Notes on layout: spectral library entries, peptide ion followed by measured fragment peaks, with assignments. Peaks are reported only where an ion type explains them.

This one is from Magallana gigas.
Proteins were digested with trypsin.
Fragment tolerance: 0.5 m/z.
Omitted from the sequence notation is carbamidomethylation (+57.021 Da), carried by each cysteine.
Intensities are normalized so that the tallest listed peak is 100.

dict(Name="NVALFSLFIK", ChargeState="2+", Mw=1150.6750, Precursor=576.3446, ions={186.05: (11, "a2"), 197.08: (3, "b2-NH3"), 214.09: (15, "b2"), 285.21: (15, "b3"), 398.23: (14, "b4"), 407.27: (5, "y3"), 520.31: (5, "y4"), 528.24: (2, "b5-NH3"), 545.25: (10, "b5"), 567.43: (28, "parent-H2O++"), 607.35: (10, "y5"), 632.38: (3, "b6"), 727.48: (3, "b7-H2O"), 745.39: (3, "b7"), 754.42: (44, "y6"), 755.57: (4, "y6 isotope"), 867.48: (24, "y7"), 868.43: (2, "y7 isotope"), 892.49: (3, "b8"), 938.54: (100, "y8"), 939.49: (9, "y8 isotope")})
Posterior probability: 99%

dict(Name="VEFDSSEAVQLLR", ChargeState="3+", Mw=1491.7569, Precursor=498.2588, ions={175.15: (8, "y1"), 229.19: (8, "b2"), 265.32: (11, "y4++"), 288.33: (29, "y2"), 314.93: (15, "y5++"), 350.47: (12, "y6++"), 401.39: (37, "y3"), 402.37: (6, "y3 isotope"), 414.84: (5, "y7++"), 433.40: (36, "b8++"), 482.89: (100, "b9++"), 512.31: (4, "y4-NH3"), 529.33: (100, "y4"), 530.33: (18, "y4 isotope"), 546.89: (10, "b10++"), 578.22: (6, "b5"), 603.47: (55, "b11++"), 628.40: (24, "y5"), 629.40: (9, "y5 isotope"), 632.99: (32, "y11++"), 660.05: (22, "b12++"), 699.48: (12, "y6"), 700.49: (3, "y6 isotope"), 776.28: (3, "b7-H2O"), 794.31: (19, "b7"), 795.35: (5, "b7 isotope"), 847.31: (4, "b8-H2O"), 865.32: (48, "b8"), 866.32: (17, "b8 isotope"), 964.37: (5, "b9"), 1092.46: (6, "b10"), 1093.42: (4, "b10 isotope"), 1205.64: (3, "b11")})
Posterior probability: 99%

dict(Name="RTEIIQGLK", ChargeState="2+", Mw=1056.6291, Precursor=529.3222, ions={260.23: (2, "y2"), 317.28: (13, "y3"), 428.25: (5, "y4-NH3"), 483.26: (5, "b4-NH3"), 500.19: (12, "b4"), 501.23: (3, "b4 isotope"), 520.49: (100, "parent-H2O++"), 613.38: (13, "b5"), 614.38: (5, "b5 isotope"), 671.41: (5, "y6"), 741.40: (13, "b6"), 742.38: (5, "b6 isotope"), 770.39: (12, "a7"), 780.39: (2, "b7-H2O"), 798.40: (19, "b7"), 799.44: (9, "b7 isotope"), 894.49: (2, "b8-NH3"), 911.49: (19, "b8"), 912.47: (12, "b8 isotope")})
Posterior probability: 99%